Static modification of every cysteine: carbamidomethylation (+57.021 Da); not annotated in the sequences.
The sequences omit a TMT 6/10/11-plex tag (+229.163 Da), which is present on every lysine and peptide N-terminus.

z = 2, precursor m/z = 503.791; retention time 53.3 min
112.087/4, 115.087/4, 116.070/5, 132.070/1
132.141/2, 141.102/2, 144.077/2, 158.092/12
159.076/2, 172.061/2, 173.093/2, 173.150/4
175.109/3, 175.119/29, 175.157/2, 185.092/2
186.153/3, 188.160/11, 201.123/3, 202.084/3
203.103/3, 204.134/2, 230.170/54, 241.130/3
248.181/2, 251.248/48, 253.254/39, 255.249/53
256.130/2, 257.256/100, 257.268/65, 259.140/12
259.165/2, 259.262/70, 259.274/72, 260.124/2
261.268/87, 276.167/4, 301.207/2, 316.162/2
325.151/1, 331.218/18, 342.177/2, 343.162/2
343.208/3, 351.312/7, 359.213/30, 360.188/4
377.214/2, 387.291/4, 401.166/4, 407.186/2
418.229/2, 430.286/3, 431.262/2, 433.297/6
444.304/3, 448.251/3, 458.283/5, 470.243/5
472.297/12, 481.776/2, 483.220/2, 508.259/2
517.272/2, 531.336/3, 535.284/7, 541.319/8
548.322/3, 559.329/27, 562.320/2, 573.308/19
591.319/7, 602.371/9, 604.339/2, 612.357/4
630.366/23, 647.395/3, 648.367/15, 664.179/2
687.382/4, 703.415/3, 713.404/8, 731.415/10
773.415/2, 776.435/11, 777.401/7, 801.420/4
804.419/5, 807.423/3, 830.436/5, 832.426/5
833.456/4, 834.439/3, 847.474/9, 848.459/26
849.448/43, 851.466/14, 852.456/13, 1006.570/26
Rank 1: EISATTR
ID confidence: confident
Mods: only the fixed ones
Calculated monoisotopic mass: 1005.5658 Da
Backbone bonds with an ion: 6 of 6
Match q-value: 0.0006
Observed mass: 1005.567 Da
Order not fixed by the main ion series: none
Peak annotations: 112.087 immonium R-NH3, 158.092 y1-NH3, 175.119 y1, 230.170 cleaved tag, 259.140 y2-NH3, 276.167 y2, 331.218 a1, 359.213 b1, 360.188 y3-NH3, 377.214 y3, 444.304 a2, 448.251 y4, 472.297 b2, 517.272 y5-H2O, 531.336 a3, 535.284 y5, 541.319 b3-H2O, 559.329 b3, 602.371 a4, 612.357 b4-H2O, 630.366 b4, 648.367 y6, 703.415 a5, 713.404 b5-H2O, 731.415 b5, 1006.570 precursor

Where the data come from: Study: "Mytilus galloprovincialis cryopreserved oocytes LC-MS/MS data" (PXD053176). The sample was prepared from Mytilus galloprovincialis. Sample conditions: material: oocytes; multiplexed conditions: seawater control, DMSO 1.5 M, ethylene glycol 1.5 M, each cryoprotectant with flash freezing or monitored slow freezing; fraction: 2. Proteins were cut into peptides with trypsin. The data come from LTQ Orbitrap Elite.